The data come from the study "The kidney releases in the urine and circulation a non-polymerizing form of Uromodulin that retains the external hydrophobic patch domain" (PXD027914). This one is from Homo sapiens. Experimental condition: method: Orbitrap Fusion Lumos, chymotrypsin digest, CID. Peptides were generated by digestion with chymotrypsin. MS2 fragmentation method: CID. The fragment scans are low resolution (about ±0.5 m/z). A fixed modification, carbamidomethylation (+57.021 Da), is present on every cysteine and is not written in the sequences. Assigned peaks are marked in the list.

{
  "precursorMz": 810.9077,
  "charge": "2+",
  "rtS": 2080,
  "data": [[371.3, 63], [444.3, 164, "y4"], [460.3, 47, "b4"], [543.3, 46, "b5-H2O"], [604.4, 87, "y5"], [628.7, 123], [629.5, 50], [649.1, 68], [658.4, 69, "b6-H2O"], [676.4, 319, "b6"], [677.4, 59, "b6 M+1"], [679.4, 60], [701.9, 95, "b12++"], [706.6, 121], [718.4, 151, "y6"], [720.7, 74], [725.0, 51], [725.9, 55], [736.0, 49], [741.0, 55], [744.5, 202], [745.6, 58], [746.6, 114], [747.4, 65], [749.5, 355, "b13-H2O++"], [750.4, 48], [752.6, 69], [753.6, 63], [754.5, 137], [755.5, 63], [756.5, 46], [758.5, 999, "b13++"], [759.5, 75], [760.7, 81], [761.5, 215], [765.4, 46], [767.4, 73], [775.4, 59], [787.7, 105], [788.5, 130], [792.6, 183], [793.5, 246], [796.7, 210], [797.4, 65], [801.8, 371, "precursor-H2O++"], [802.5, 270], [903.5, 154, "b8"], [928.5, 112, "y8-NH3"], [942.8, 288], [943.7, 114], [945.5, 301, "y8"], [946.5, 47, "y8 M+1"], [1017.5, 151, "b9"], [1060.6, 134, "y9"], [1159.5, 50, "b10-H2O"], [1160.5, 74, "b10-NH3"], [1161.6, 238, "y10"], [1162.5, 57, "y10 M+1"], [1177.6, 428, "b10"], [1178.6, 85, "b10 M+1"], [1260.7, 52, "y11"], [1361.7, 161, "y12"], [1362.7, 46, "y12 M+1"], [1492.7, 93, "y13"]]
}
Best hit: KMTVTDQVNCPKLS (confident)
Modifications: only the fixed ones; Calculated mass: 1619.8011 Da; Error: -0.2 ppm; Matched intensity: 57%; Cleavages seen: 11 of 13; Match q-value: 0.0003; Source protein: Apolipoprotein D (APOD, P05090); Termini: one end was not made by the enzyme; Order taken from the database: Q7-V8, P11-K12